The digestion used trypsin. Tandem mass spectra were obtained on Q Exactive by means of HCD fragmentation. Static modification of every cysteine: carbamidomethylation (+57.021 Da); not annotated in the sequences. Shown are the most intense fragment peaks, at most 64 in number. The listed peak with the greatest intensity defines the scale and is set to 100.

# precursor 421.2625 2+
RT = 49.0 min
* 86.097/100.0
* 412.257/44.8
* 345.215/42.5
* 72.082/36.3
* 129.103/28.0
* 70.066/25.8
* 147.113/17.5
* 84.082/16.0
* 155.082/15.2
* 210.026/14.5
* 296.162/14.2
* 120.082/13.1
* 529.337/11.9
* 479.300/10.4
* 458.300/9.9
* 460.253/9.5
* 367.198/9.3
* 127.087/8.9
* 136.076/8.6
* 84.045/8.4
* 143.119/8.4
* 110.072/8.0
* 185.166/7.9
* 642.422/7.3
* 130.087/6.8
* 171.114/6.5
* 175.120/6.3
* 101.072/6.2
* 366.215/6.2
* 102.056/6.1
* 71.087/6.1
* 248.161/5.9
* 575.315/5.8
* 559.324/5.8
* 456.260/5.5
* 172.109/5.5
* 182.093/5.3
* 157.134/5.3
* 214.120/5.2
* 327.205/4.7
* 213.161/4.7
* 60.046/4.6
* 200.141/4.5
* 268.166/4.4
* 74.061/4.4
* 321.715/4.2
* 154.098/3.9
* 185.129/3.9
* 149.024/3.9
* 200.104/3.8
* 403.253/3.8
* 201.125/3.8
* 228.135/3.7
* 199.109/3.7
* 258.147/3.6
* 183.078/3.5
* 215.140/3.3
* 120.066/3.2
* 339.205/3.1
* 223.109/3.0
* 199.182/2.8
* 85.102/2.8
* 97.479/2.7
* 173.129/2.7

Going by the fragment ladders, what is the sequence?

With a charge of 2+, the precursor at m/z 421.2625 amounts to 840.510 Da as a neutral molecule.

Beginning at water plus a proton (19.018), read the y ions from the C-terminus:
y1 147.113: +128.095 = K
y2 248.161: +101.048 = T
y3 345.215: +97.054 = P
y4 458.300: +113.085 = L/I
y5 529.337: +71.037 = A
y6 642.422: +113.085 = L/I
Last y ion to MH+: 199.10 = possibly A + Q

Sequence with mass gaps: <199.10>LALPTK. Mass does not tell L from I, so L stands for either.

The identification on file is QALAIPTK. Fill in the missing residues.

QA weighs 199.096, for the gap of 199.10.
Calculated mass 840.507 Da; observed 840.510 Da.

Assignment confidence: very strong, 99%
Peaks accounted for: 86.097 -> imm L/I, 412.257 -> prec-H2O++, 345.215 -> y(3), 129.103 -> y(1)-H2O, 70.066 -> imm P, 147.113 -> y(1), 84.082 -> imm K-NH3, 296.162 -> b(3)-NH3, 529.337 -> y(5), 479.300 -> b(5)-H2O, 458.300 -> y(4), 367.198 -> b(4)-NH3, 84.045 -> imm Q-NH3, 642.422 -> y(6), 130.087 -> y(1)-NH3, 171.114 -> internal PT-CO, 101.072 -> a(1), 366.215 -> b(4)-H2O, 248.161 -> y(2), 172.109 -> a(2), 182.093 -> b(2)-H2O, 157.134 -> internal AL-CO, 327.205 -> y(3)-H2O, 74.061 -> imm T, 321.715 -> y(6)++, 185.129 -> internal AL, 200.104 -> b(2), 199.109 -> internal PT, 183.078 -> b(2)-NH3